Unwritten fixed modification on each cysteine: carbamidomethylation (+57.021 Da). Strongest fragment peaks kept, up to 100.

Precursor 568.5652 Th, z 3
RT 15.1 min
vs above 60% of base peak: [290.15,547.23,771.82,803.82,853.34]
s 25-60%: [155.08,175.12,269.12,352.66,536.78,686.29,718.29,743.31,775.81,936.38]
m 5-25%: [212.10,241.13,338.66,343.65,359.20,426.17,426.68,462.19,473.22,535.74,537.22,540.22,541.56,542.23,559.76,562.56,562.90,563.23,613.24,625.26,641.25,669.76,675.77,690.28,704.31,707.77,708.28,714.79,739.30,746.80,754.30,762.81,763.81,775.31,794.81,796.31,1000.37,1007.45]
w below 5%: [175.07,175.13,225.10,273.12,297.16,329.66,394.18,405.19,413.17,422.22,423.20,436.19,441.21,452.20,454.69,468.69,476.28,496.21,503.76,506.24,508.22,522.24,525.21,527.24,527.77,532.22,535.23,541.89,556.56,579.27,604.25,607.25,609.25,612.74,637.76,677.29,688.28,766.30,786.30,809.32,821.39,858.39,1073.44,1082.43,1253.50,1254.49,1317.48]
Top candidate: PGGGPGGSHM[+15.9949]GGNYGDDR
Match probability: 0.99
Calculated mass: 1702.6754 Da
Precursor mass error: -1.0 ppm
Matched intensity: 79%
Backbone bonds with an ion: 15 of 17
Source protein: RNA-binding protein FUS (FUS, P35637)
Protein's organism: Homo sapiens
What each peak is:
155.08,b2
175.12,y1
212.10,b3
225.10,int(SH)
241.13,a4
269.12,b4
273.12,y2-NH3
290.15,y2
343.65,b9-H2O 2+
352.66,b9 2+
405.19,b6-H2O
423.20,b6
426.17,b10 2+
436.19,int(PGGSH)
454.69,b11 2+
462.19,y4
540.22,b13 2+
547.23,precursor-CH4SO 3+
562.56,precursor-H2O 3+
562.90,precursor-NH3 3+
563.23,precursor-NH3 3+ 13C
607.25,y5-H2O
609.25,y12-CH4SO 2+
612.74,y11 2+
613.24,b14-NH3 2+
625.26,y5
637.76,y13-CH4SO 2+
641.25,y12 2+
669.76,y13 2+
686.29,y14-CH4SO 2+
704.31,b9
707.77,b16 2+
708.28,b16 2+ 13C
714.79,y15-CH4SO 2+
718.29,y14 2+
739.30,y6
743.31,y16-CH4SO 2+
746.80,y15 2+
766.30,y16-H2O 2+
771.82,y17-CH4SO 2+
775.31,y16 2+
775.81,y16 2+ 13C
794.81,y17-H2O 2+
796.31,y7
803.82,y17 2+
853.34,y8
936.38,y9-CH4SO
1000.37,y9
1073.44,y10-CH4SO

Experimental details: Sample organism: Homo sapiens. Fragmentation was carried out by HCD.